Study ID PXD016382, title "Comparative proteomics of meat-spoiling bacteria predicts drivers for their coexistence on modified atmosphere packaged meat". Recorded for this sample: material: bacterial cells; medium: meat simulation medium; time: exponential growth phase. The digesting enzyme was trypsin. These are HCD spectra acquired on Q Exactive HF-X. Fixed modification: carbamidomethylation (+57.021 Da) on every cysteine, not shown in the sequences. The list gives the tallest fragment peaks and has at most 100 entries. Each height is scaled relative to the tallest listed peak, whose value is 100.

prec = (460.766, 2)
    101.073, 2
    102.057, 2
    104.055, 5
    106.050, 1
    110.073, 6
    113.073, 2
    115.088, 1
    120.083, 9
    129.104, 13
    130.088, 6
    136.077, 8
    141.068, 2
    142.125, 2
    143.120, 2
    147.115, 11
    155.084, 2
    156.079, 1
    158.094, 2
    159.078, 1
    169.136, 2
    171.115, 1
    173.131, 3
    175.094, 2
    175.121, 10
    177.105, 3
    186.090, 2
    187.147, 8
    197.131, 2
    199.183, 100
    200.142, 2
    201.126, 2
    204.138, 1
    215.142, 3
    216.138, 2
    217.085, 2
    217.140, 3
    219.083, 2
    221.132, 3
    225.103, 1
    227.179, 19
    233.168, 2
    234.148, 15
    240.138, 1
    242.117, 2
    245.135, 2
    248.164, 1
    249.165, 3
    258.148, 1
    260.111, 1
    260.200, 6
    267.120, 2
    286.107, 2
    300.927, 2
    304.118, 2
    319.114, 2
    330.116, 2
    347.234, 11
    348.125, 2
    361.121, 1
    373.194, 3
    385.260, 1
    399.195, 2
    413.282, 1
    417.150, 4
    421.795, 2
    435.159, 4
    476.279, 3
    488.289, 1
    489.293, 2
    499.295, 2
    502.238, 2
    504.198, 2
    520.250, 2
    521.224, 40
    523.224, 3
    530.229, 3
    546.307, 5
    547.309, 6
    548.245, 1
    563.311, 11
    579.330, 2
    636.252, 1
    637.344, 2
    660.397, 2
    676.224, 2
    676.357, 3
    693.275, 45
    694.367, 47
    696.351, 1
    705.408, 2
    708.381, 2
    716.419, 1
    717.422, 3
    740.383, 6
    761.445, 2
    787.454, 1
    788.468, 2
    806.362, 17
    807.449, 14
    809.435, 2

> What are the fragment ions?
102.057 immonium E, 104.055 immonium M, 129.104 y1-H2O, 130.088 y1-NH3, 147.115 y1, 199.183 a2, 227.179 b2, 260.200 y2, 286.107 internal-SES-H2O, 304.118 internal-SES, 330.116 internal-MSE-H2O, 347.234 y3, 348.125 internal-MSE, 435.159 internal-MSES, 476.279 y4, 563.311 y5

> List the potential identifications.
IIMSESLK
How sure: 99%